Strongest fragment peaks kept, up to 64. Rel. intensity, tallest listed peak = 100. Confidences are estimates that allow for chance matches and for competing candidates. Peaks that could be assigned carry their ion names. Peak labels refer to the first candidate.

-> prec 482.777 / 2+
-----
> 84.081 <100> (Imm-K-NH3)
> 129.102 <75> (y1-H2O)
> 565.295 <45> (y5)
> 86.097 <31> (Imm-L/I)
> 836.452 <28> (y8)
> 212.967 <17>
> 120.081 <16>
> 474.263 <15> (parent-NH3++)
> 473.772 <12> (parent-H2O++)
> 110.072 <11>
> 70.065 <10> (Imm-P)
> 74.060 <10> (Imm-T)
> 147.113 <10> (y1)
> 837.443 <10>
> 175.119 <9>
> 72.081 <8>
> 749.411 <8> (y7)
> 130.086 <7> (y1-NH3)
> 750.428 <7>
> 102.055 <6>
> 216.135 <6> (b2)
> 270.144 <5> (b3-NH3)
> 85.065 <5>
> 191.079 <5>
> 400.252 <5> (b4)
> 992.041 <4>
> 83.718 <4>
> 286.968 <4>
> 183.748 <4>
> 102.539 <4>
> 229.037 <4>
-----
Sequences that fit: {"KSAIPYGTK": 0.99}
Molecular formula: C44H73N11O13
Calculated monoisotopic mass: 963.5389 Da
Backbone bonds with an ion: 4 of 8
Protein match: Kynurenine 3-monooxygenase (KMO, A0A3Q1M294)
Position in protein: 94-102
Protein's organism: Bos taurus
Observed mass: 963.539 Da

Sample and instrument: Sample origin: Bos taurus. The sample: strain: German Holstein; material: kidney cortex and medulla; medium: total mixed ration, 15% crude protein. Protein cleavage by trypsin. Instrument: Q Exactive HF.